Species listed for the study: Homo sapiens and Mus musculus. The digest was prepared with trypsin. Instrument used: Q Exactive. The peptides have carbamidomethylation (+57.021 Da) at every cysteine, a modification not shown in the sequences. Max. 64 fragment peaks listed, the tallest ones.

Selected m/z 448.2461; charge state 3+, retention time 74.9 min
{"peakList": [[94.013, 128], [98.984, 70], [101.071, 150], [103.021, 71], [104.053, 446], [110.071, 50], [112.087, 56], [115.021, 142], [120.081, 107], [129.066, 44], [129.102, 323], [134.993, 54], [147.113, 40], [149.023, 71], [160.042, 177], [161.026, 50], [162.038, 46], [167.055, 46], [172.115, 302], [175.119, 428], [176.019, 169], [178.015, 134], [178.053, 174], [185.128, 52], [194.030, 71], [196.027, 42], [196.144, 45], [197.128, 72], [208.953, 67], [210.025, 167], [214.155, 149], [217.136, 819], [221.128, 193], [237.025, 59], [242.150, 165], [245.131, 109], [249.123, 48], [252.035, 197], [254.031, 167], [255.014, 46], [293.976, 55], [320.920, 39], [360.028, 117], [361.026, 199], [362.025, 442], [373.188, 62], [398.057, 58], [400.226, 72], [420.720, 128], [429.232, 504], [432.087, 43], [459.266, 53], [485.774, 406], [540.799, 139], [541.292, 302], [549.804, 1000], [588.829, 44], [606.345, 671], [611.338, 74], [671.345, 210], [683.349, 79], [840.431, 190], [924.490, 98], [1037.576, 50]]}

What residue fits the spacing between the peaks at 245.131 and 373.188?
gap=128.057; residue=glutamine (Q); residue mass=128.059

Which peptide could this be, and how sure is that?
MLQIPNRSLDR (99%)

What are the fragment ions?
m/z 101.07: imm(Q)
m/z 104.05: imm(M)
m/z 112.09: imm(R-NH3)
m/z 175.12: y1+
m/z 214.16: int. LQ-CO
m/z 217.14: a2+
m/z 242.15: int. LQ
m/z 245.13: b2+
m/z 373.19: b3+
m/z 420.72: y7-NH3++
m/z 429.23: y7++
m/z 485.77: y8++
m/z 540.80: y9-H2O++
m/z 541.29: y9-NH3++
m/z 549.80: y9++
m/z 606.35: y10++
m/z 683.35: int. PNRSLD
m/z 840.43: y7-NH3+

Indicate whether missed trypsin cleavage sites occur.
Cleavage did not occur after R7; the total is 1.

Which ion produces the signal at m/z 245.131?
Assignment for m/z 245.131: b2+, i.e. the first 2 residues (ML), charge 1+.

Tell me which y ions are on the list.
y1, y7, y8, y9 and y10.

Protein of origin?
Large ribosomal subunit protein bL17m (MRPL17, Q9NRX2, Homo sapiens), residues 107 to 117.